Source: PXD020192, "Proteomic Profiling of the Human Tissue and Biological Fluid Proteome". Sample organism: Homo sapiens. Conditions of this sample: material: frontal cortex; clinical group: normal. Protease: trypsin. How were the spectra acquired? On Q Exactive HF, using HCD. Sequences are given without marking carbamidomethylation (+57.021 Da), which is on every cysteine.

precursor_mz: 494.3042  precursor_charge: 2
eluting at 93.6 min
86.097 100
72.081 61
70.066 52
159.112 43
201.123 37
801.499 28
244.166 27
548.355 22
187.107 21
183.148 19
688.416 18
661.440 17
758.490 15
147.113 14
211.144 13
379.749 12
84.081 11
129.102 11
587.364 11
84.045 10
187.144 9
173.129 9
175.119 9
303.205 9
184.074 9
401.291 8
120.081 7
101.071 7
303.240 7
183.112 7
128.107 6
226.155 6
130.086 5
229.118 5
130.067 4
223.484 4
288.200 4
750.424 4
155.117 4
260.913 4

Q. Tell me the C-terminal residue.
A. R (arginine).

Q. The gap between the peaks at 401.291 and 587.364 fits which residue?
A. The separation is 186.073, consistent with tryptophan (W) at residue mass 186.079.

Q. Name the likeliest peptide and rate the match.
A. SVLTWLLR
Reliability: 0.99

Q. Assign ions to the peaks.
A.
- 72.081: Imm-V
- 86.097: Imm-L/I
- 159.112: a2
- 175.119: y1
- 187.107: b2
- 288.200: y2
- 401.291: y3
- 587.364: y4
- 688.416: y5
- 801.499: y6

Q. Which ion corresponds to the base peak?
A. m/z 86.097, ion Imm-L/I, the immonium ion of leucine or isoleucine.